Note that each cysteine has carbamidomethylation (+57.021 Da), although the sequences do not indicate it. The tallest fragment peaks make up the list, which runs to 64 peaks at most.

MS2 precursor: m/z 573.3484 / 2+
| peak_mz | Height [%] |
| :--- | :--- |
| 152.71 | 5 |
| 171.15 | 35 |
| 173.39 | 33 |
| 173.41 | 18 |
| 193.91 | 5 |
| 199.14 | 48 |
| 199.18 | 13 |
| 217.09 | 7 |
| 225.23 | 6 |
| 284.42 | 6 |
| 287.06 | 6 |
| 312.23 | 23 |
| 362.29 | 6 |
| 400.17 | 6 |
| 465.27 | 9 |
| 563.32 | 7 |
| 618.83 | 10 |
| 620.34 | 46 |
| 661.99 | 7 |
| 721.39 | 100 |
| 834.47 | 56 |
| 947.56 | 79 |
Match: VVLLTGSLSTR (confidence 99%)
Calculated monoisotopic mass: 1144.6816 Da; Precursor error: +0.6 ppm; Intensity explained: 75%; Bond coverage: 4 of 10; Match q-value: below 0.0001; Protein: NADH-quinone oxidoreductase subunit H (nqo8, A0A0D8FWK4); Observed mass: 1144.682 Da
Identified fragments: 620.34 y6+, 721.39 y7+ +T, 834.47 y8+ +L, 947.56 y9+ +L, 199.14 b2+ +VV, 312.23 b3+ +L, 465.27 y9-H2O++, 171.15 a2+

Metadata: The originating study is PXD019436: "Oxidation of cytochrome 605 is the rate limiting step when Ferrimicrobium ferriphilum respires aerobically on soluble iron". The sample under study is from Ferrimicrobium acidiphilum DSM 19497. Conditions of this sample: run type: fraction series; strain: DSM 19497; material: cells; fraction: basic reverse phase fraction 03. Protease: trypsin. Setup: Orbitrap Fusion, HCD.